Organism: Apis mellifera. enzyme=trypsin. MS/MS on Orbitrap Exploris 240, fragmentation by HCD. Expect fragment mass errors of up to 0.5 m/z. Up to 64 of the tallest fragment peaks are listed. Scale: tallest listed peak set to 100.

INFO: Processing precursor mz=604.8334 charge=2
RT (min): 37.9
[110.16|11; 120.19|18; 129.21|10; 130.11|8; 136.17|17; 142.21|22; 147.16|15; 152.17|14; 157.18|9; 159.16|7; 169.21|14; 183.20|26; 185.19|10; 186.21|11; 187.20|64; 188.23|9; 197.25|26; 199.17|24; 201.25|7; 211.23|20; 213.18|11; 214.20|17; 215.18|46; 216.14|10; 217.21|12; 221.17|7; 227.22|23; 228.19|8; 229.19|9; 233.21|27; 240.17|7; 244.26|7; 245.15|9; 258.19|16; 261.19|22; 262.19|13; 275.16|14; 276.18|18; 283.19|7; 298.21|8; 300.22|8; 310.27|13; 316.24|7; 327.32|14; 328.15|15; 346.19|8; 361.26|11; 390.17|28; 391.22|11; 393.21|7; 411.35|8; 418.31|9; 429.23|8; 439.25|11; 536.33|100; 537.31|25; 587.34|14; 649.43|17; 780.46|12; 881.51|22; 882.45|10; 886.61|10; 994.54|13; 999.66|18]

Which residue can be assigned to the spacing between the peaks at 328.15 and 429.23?
The separation is 101.08, consistent with threonine (T) at residue mass 101.05.

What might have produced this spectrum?
1) LTLTMLPYEK (almost certain)

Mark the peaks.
{"129.21": "y1-H2O", "136.17": "imm Y", "147.16": "y1", "187.20": "a2", "197.25": "b2-H2O", "215.18": "b2", "258.19": "y2-H2O", "276.18": "y2", "300.22": "a3", "310.27": "b3-H2O", "316.24": "y5-H2O++", "328.15": "b3", "411.35": "b4-H2O", "429.23": "b4", "439.25": "y3", "536.33": "y4", "537.31": "y4 iso1", "649.43": "y5", "780.46": "y6", "881.51": "y7", "882.45": "y7 iso1", "994.54": "y8"}

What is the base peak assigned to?
What appears at m/z 536.33 is y4, namely the last 4 residues (PYEK), charge 1+.

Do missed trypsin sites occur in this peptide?
Zero.

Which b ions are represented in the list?
b2, b3 and b4.